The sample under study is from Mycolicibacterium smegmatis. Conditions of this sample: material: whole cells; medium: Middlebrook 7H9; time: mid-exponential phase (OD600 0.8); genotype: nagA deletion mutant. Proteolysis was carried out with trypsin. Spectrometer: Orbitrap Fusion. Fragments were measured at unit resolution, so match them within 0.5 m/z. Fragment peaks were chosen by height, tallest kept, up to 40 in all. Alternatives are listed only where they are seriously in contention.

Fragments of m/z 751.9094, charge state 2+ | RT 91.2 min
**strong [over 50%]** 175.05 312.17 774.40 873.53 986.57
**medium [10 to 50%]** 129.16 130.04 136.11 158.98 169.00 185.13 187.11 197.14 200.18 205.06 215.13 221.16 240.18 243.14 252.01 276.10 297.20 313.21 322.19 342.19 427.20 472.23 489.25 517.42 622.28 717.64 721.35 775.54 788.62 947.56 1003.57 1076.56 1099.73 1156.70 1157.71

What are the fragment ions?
[(175.05, "y1 +R"), (312.17, "y2 +H"), (427.20, "y3 +D"), (774.40, "y6 +YAL"), (873.53, "y7 +V"), (986.57, "y8 +L"), (1099.73, "y9 +L"), (1156.70, "y10 +G"), (205.06, "b2 +FG"), (276.10, "b3 +A"), (517.42, "b6 +AGL"), (1076.56, "b11"), (187.11, "b2-H2O"), (489.25, "a6"), (136.11, "immonium Y"), (775.54, "y6 isotope"), (1157.71, "y10 isotope")]

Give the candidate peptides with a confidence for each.
FGAAGLLVYALDHR
Probability: 99%

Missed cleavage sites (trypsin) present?
It has none.

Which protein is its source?
Monoacylglycerol lipase (MSMEG_0220, A0QNZ7), residues 54 to 67.

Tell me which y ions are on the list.
y1, y2, y3, y6, y7, y8, y9 and y10.